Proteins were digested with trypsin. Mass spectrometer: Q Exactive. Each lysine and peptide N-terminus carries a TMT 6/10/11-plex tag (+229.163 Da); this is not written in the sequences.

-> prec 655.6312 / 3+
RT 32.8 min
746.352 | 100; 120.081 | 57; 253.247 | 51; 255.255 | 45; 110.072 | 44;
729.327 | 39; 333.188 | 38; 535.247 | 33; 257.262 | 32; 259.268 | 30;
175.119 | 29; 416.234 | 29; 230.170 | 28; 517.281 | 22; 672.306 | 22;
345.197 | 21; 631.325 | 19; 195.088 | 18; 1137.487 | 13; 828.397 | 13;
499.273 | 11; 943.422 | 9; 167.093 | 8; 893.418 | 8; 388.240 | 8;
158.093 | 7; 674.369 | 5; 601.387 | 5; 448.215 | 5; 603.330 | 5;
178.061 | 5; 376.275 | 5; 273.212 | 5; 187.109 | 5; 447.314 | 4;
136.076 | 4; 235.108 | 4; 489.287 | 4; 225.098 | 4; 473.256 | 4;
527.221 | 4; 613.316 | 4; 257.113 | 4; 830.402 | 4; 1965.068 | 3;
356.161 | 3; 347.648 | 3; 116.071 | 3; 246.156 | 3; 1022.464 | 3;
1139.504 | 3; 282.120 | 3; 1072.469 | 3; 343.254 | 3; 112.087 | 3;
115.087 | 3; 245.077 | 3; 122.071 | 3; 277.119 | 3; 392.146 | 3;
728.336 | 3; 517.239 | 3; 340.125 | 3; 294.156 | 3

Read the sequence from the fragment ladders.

Precursor m/z 655.6312 at 3+ works out to 1963.872 Da neutral mass.

In the y series, reading runs from the C-terminus and begins at water plus a proton (19.018):
y1 175.119: +156.101 = R
y2 246.156: +71.037 = A
y3 333.188: +87.032 = S
y4 448.215: +115.027 = D
y5 535.247: +87.032 = S
y6 672.306: +137.059 = H
y7 729.327: +57.021 = G
y8 828.397: +99.070 = V
y9 943.422: +115.025 = D
y10 1072.469: +129.047 = E
From the end of the y ladder to the whole peptide (MH+): 892.41 = a gap, left open

b ions read from the N-terminal end; the starting point is a proton (1.007):
b1 345.197: +344.190 = D with the terminal +229.16
b2 416.234: +71.037 = A
b3 517.281: +101.047 = T
b4 631.325: +114.044 = N
b5 746.352: +115.027 = D
b6 893.418: +147.066 = F
b7 1022.464: +129.046 = E
b8 1137.487: +115.023 = D

Peptide match DATNDFEDVGHSDSAR; calc. mass 1963.871 Da.

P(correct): 0.99
Annotation: 175.119 y1, 246.156 y2, 333.188 y3, 448.215 y4, 535.247 y5, 672.306 y6, 729.327 y7, 828.397 y8, 943.422 y9, 1072.469 y10, 345.197 b1, 416.234 b2, 517.281 b3, 631.325 b4, 746.352 b5, 893.418 b6, 1022.464 b7, 1137.487 b8, 158.093 y1-NH3, 517.239 y5-H2O, 356.161 y7-H2O²⁺, 499.273 b3-H2O, 613.316 b4-H2O, 728.336 b5-H2O, 388.240 a2, 489.287 a3, 603.330 a4, 167.093 internal-GH-CO, 195.088 internal-GH, 225.098 internal-HS, 245.077 internal-ED, 277.119 internal-FE, 282.120 internal-GHS, 294.156 internal-VGH, 340.125 internal-HSD, 392.146 internal-DFE, 110.072 Imm-H, 112.087 Imm-R-NH3, 120.081 Imm-F, 230.170 cleaved tag